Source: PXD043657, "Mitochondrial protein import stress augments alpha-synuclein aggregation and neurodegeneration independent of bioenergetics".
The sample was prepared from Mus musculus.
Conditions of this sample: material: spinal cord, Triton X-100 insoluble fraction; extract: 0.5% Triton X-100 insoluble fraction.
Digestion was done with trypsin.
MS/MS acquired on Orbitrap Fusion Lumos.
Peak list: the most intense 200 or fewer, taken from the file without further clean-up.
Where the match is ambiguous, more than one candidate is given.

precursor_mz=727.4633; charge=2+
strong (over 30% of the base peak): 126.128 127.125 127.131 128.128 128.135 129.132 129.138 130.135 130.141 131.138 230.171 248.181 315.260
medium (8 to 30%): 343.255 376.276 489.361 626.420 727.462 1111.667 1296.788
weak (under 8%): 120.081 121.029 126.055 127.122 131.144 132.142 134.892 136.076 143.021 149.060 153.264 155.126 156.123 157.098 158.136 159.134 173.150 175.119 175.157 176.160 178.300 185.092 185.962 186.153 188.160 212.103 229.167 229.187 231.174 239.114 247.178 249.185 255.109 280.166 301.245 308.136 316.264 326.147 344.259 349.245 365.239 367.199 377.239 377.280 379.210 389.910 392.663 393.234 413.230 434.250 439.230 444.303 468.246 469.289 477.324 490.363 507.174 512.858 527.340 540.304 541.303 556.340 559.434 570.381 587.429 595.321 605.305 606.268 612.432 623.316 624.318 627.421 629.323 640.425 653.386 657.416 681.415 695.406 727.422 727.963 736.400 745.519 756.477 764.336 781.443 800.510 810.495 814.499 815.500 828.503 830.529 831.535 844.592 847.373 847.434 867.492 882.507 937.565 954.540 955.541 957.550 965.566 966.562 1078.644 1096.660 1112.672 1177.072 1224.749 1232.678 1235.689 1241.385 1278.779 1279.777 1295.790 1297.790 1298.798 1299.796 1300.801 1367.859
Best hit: [TMT6plex]-IPSISTHIK[TMT6plex] 98%
PTMs: a TMT 6/10/11-plex tag on the N-terminus and a TMT 6/10/11-plex tag on K9
Elemental formula: C61[13C]8H118N14[15N]2O17
Calculated mass: 1452.9070 Da
Error: +3.5 ppm
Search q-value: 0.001
Protein: Neurofilament heavy polypeptide (Nefh, P19246)
Taxon: Mus musculus
Residues the ladder does not order: P2-S3, S5-T6
Peak annotations:
376.276  y1 +K[TMT6plex]
489.361  y2 +I
626.420  y3 +H
814.499  y5 +ST
1111.667  y8 +PSI
556.340  y8(2+)
343.255  b1 +[TMT6plex]-I
527.340  b3 +PS
640.425  b4 +I
828.503  b6 +ST
965.566  b7 +H
1078.644  b8 +I
810.495  b6-18
315.260  a1
612.432  a4
800.510  a6
937.565  a7
727.462  precursor(2+)
308.136  internal-STH-18
326.147  internal-STH
439.230  internal-ISTH
623.316  internal-PSISTH
230.171  intact tag
126.128  tag reporter
127.122  tag reporter
127.125  tag reporter
127.131  tag reporter
128.128  tag reporter
128.135  tag reporter
129.132  tag reporter
129.138  tag reporter
130.135  tag reporter
130.141  tag reporter
131.138  tag reporter
131.144  tag reporter
132.142  tag reporter iso1
231.174  intact tag iso1
316.264  a1 iso1
344.259  b1 iso1
377.280  y1 iso1
490.363  y2 iso1
624.318  internal-PSISTH iso1
627.421  y3 iso1
727.963  precursor(2+) iso1
815.500  y5 iso1
966.562  b7 iso1
1112.672  y8 iso1